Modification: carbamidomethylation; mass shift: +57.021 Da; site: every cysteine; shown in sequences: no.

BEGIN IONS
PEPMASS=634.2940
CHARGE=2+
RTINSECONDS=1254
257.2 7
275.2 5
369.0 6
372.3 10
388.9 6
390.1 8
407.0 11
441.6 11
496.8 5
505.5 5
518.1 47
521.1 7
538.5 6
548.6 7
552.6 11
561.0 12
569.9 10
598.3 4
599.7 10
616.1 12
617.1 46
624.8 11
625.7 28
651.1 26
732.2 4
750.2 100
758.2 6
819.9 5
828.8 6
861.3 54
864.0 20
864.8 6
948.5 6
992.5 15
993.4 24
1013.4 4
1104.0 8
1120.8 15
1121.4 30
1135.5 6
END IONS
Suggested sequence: KM(+15.99)MPFVNEQQ
Match probability: 75%
Alternative assignments: KMM(+15.99)PFVNEQQ - 25%
Localization is not certain.
Organism: Trichococcus patagoniensis
Precursor neutral mass: 1266.573 Da
Assignments for the first candidate:
275.2  y2
518.1  y4
617.1  y5
861.3  y7
992.5  y8
407.0  b3
651.1  b5
750.2  b6
864.0  b7
993.4  b8
1121.4  b9
257.2  y2-18
388.9  b3-18
390.1  b3-17
732.2  b6-18

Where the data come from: Sample origin: Trichococcus patagoniensis. Sample details: strain: DSM 18806T; material: cells; treatment: growth at 0 °C; extract: French press lysate, in-gel tryptic digest; fraction: gel slice c. The proteins underwent trypsin digestion. Instrument: LTQ Orbitrap, CID. MS2 resolution: low (0.5 m/z tolerance).